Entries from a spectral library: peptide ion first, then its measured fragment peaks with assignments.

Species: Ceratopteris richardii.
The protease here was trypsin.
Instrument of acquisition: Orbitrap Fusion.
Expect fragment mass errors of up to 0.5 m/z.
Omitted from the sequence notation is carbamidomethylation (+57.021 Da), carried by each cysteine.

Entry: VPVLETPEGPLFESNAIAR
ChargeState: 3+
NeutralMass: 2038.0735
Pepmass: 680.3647
peak_mz: [359.05,445.18,454.24,510.21,511.20,538.31,544.20,550.61,556.38,557.83,558.93,566.82,580.15,631.21,632.23,639.21,640.23,641.12,662.01,662.83,663.52,668.81,670.95,671.75,700.75,704.92,751.38,760.25,761.14,841.00,841.81,872.44,897.39,898.28,907.28,908.23,922.28,933.45,1132.36,1133.38]
h: [20,12,28,38,29,22,33,15,17,12,12,36,15,58,16,18,82,20,27,21,16,40,56,25,12,26,14,47,18,100,28,14,34,16,42,23,25,25,39,24]
annotation: ["y3",null,"y8 2+","b10 2+",null,"b5","y5",null,null,"b11-H2O 2+",null,"b11 2+",null,"y6","y6 M+1","b6","b12 2+",null,null,null,null,null,null,null,"y13 2+","b13 2+","y14 2+","y7","y7 M+1","b16 2+",null,"y16 2+","b17 2+",null,"y8","y8 M+1","b9","b18 2+","b11","b11 M+1"]
Match confidence: 99%

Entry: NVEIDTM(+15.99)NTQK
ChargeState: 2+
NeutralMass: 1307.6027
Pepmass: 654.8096
peak_mz: [343.46,358.31,456.24,460.05,499.69,553.90,571.27,581.16,589.33,596.47,601.68,611.64,619.30,619.96,626.44,635.06,636.67,637.51,639.71,643.17,646.11,646.95,782.06,794.41,803.01,805.77,853.39,854.37,855.31,952.37,953.42,966.34,967.41,1023.58,1077.47,1078.51,1095.67,1096.41,1097.44,1146.84]
h: [24,11,15,12,12,13,13,11,10,12,16,18,11,24,11,14,45,23,14,37,100,23,11,13,27,10,31,18,11,19,14,20,19,13,11,13,36,38,31,15]
annotation: [null,"y3-H2O","b4",null,null,null,"b5",null,null,null,null,null,"y5-H2O",null,null,null,null,null,null,null,"prec-H2O 2+",null,null,null,null,null,"y7","y7 M+1",null,null,null,"y8",null,null,"y9-H2O","y9-NH3","y9",null,null,null]
Match confidence: 99%

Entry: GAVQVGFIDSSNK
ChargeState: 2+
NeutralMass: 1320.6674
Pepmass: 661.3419
peak_mz: [228.14,339.02,356.09,410.04,427.13,435.16,438.04,439.01,455.08,456.04,512.16,547.77,550.03,588.50,597.27,598.14,643.31,644.19,645.25,646.27,648.98,652.35,653.16,772.19,773.27,810.19,811.18,867.17,868.16,869.18,882.32,887.20,888.23,961.14,966.21,967.21,968.26,1094.27,1095.30,1108.28]
h: [6,7,8,9,6,14,13,4,32,10,8,26,17,4,26,4,8,12,5,5,5,18,15,16,8,12,10,100,43,15,5,8,5,5,36,13,7,9,7,4]
annotation: ["b3","b4-NH3","b4",null,"a5","y4","b5-NH3","b5-NH3 M+1","b5","b5 M+1","b6","y10 2+","y5",null,"y11 2+",null,null,null,null,null,null,"prec-H2O 2+",null,"b8","b8 M+1","y7",null,"y8","y8 M+1",null,null,"b9","b9 M+1",null,"y9","y9 M+1",null,"y10","y10 M+1",null]
Match confidence: 99%